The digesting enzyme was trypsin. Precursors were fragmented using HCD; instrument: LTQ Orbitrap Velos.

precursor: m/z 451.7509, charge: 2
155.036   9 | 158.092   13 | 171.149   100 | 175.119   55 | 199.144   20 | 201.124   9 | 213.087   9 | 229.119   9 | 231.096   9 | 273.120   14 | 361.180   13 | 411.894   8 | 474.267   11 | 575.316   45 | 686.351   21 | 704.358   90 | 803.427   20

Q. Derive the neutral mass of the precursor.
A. Evaluating 2 × (m/z − 1.00728) gives 901.487 Da.

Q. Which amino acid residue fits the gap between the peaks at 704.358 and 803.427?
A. The spacing comes out at 99.069. That corresponds to valine (V), residue mass 99.068.

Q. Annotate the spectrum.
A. y1 +R (175.12); y3 +AD (361.18); y4 +L (474.27); y5 +T (575.32); y6 +E (704.36); y7 +V (803.43); b2 +VV (199.14); y1-17 (158.09); y2-17 (273.12); y6-18 (686.35); a2 (171.15); VE-28 internal (201.12); ET-18 internal (213.09); VE internal (229.12); ET internal (231.10)

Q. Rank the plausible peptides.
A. VVETLADR
Estimated confidence: secure
Next best: none